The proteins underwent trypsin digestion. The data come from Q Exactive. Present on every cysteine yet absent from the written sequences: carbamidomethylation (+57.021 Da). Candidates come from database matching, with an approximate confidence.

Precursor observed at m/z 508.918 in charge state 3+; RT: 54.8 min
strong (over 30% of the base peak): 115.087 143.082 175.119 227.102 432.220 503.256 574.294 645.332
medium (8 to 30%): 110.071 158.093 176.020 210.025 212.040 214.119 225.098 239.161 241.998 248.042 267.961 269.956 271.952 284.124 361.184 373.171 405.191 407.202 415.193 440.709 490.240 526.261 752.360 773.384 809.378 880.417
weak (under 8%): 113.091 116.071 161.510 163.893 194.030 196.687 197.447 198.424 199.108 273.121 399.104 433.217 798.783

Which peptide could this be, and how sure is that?
#1 HSLSTPEGAAAAAADR, secure, 99%

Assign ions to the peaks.
immonium H at 110.07 | internal AA-CO at 115.09 | internal AA at 143.08 | y1-NH3 at 158.09 | y1 at 175.12 | internal TP at 199.11 | internal AAA at 214.12 | b2 at 225.10 | internal PE at 227.10 | y2-NH3 at 273.12 | internal PEG at 284.12 | y3 at 361.18 | b8^2+ at 405.19 | b4-H2O at 407.20 | y4-NH3 at 415.19 | y4 at 432.22 | b9^2+ at 440.71 | y5 at 503.26 | b5 at 526.26 | y6 at 574.29 | y7 at 645.33 | b7 at 752.36 | y9 at 773.38 | b8 at 809.38 | b9 at 880.42